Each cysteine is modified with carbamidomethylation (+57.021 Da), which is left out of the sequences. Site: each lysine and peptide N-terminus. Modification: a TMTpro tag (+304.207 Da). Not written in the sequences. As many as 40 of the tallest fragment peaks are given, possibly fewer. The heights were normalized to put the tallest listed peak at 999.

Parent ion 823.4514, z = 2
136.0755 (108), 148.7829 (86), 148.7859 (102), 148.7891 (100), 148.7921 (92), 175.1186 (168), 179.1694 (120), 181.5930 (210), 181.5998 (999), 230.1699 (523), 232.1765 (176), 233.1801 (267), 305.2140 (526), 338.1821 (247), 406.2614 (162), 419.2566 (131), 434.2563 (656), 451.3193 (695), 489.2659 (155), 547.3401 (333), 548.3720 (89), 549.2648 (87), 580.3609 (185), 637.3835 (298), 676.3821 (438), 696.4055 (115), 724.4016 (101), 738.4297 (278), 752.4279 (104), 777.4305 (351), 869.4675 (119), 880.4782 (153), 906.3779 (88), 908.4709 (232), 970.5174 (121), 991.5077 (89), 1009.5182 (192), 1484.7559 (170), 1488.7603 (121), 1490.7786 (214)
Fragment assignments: 305.2140 is cleaved tag | 406.2614 is a1 | 434.2563 is b1 | 451.3193 is y1 | 547.3401 is b2 | 580.3609 is y2 | 637.3835 is y3 | 676.3821 is b3 | 738.4297 is y4 | 777.4305 is b4 | 869.4675 is y5 | 880.4782 is a5 | 908.4709 is b5 | 970.5174 is y6 | 991.5077 is b6-18 | 1009.5182 is b6
Interpretation: ELETMTGEK
Est. probability: 0.99
Close rivals: none close
Chemical formula: C58[13C]14H122N12[15N]4O24S
Share of listed intensity explained: 51%
Bonds covered: 8 of 8
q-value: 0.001
Protein's organism: Mus musculus
Neutral mass: 1644.888 Da

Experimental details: Sample species: Mus musculus. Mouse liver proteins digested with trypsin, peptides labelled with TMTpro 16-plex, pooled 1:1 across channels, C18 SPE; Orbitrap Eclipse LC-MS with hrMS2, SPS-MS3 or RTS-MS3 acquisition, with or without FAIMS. Recorded for this sample: material: liver; mixed channels: liver from 8 mouse strains (129S1/SvImJ, A/J, C57BL/6J, CAST/EiJ, NOD/ShiLtJ, NZO/HlLtJ, PWK/PhJ, WSB/EiJ). Digestion: trypsin. MS2 spectra: HCD, acquired on Orbitrap Eclipse.